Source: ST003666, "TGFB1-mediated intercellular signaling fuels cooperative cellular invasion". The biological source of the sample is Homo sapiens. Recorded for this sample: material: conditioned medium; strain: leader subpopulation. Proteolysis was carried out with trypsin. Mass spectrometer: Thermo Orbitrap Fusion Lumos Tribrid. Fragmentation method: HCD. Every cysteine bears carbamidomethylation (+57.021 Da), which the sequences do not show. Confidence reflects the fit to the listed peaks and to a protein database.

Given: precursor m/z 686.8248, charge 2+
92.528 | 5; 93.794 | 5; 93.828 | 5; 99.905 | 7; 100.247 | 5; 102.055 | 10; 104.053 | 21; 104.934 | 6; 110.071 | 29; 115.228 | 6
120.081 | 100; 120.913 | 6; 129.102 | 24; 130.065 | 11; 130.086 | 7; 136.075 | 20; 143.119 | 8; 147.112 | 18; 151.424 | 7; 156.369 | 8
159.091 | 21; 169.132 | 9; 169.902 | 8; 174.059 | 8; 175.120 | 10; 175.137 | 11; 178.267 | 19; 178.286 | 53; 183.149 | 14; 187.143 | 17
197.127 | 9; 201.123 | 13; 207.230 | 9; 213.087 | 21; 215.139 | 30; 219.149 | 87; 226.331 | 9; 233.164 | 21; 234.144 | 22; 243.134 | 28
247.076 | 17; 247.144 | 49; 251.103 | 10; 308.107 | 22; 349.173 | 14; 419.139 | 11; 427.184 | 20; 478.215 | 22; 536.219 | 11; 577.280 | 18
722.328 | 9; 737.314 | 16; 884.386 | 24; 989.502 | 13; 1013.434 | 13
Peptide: VFIEFCVEDSK
Confidence: 99%
Other candidates: nothing close
Chemical formula: C62H93N13O20S
Theoretical neutral mass: 1371.6381 Da
Precursor mass error: -2.2 ppm
Backbone bonds with an ion: 9 of 10
Termini: one end was not made by the enzyme
Peak annotations: 102.055 = E immonium, 120.081 = F immonium, 129.102 = y1-H2O, 130.086 = y1-NH3, 147.112 = y1, 219.149 = a2, 234.144 = y2, 247.144 = b2, 349.173 = y3, 478.215 = y4, 536.219 = EFCV internal, 577.280 = y5, 737.314 = y6, 884.386 = y7, 1013.434 = y8